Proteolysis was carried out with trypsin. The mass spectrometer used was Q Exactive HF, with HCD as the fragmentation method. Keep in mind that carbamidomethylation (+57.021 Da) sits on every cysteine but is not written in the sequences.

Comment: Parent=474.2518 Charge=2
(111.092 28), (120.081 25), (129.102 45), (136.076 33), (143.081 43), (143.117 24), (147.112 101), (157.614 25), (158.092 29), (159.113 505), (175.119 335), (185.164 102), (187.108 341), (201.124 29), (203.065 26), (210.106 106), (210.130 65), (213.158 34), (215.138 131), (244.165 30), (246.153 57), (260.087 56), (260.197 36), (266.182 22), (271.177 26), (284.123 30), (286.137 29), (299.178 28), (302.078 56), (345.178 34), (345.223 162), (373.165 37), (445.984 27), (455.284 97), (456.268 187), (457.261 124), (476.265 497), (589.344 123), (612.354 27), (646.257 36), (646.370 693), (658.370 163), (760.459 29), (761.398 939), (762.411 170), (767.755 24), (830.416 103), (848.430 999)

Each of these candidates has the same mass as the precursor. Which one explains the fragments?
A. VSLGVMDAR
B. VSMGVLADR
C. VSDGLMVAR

C fits best. Matched b and y ions by option: 5 for A, 5 for B and 9 for C.

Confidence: 0.99
Annotation:
y8: 848.430
y7: 761.398
y6: 646.370
a2: 159.113
y4: 476.265
b2: 187.108
y1: 175.119
y3: 345.223
y5: 589.344
y8-H2O: 830.416
y2: 246.153
int SDG: 260.087
b3-H2O: 284.123
y1-NH3: 158.092
int SD: 203.065